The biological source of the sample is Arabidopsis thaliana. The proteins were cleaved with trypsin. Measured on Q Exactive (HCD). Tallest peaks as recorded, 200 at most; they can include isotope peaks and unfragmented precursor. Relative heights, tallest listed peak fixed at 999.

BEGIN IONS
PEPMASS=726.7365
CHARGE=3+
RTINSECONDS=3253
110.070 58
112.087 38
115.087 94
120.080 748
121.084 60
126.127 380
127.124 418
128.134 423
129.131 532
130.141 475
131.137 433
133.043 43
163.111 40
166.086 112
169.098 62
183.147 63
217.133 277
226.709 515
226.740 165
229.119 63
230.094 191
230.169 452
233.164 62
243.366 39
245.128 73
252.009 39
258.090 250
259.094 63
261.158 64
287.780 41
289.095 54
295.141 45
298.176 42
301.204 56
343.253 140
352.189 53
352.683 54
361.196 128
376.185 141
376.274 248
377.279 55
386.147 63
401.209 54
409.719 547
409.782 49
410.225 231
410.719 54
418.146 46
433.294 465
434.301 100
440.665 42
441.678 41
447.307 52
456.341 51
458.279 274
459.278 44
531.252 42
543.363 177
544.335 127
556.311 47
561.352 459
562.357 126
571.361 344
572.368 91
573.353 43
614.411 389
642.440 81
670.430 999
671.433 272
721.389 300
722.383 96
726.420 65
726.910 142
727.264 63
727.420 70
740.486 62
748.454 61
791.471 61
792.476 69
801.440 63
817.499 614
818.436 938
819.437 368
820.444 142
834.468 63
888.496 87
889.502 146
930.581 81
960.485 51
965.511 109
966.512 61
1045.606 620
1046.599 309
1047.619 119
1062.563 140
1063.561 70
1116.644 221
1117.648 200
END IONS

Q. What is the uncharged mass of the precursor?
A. Multiplying (m/z − 1.00728) by 3 gives a neutral mass of 2177.188 Da.

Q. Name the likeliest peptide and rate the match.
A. (tmt)-LDLVFLDAPFPC(cam)QGK(tmt)
Reliability: very strong

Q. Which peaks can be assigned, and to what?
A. [(120.080, "F immonium"), (121.084, "F immonium 13C"), (126.127, "reporter ion"), (127.124, "reporter ion"), (128.134, "reporter ion"), (129.131, "reporter ion"), (130.141, "reporter ion"), (131.137, "reporter ion"), (133.043, "C(cam) immonium"), (169.098, "int AP"), (217.133, "int PF-CO"), (229.119, "int DL"), (230.094, "int PC(cam)-CO"), (230.169, "whole tag"), (233.164, "int FL-CO"), (245.128, "int PF"), (258.090, "int PC(cam)"), (259.094, "int PC(cam) 13C"), (261.158, "int FL"), (289.095, "int C(cam)Q"), (343.253, "b1"), (352.683, "y4-NH3²⁺"), (361.196, "y4²⁺"), (376.185, "int FLD"), (376.274, "y1"), (377.279, "y1 13C"), (386.147, "int PC(cam)Q"), (401.209, "y5-NH3²⁺"), (409.719, "y5²⁺"), (410.225, "y5²⁺ 13C"), (410.719, "y5²⁺ 13C2"), (433.294, "y2"), (434.301, "y2 13C"), (458.279, "b2"), (459.278, "b2 13C"), (543.363, "a3"), (544.335, "y3-NH3"), (561.352, "y3"), (562.357, "y3 13C"), (571.361, "b3"), (572.368, "b3 13C"), (642.440, "a4"), (670.430, "b4"), (671.433, "b4 13C"), (721.389, "y4"), (722.383, "y4 13C"), (817.499, "b5"), (818.436, "y5"), (819.437, "y5 13C"), (820.444, "y5 13C2"), (930.581, "b6"), (965.511, "y6"), (966.512, "y6 13C"), (1045.606, "b7"), (1046.599, "b7 13C"), (1047.619, "b7 13C2"), (1062.563, "y7"), (1063.561, "y7 13C"), (1116.644, "b8"), (1117.648, "b8 13C")]

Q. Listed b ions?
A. b1, b2, b3, b4, b5, b6, b7 and b8.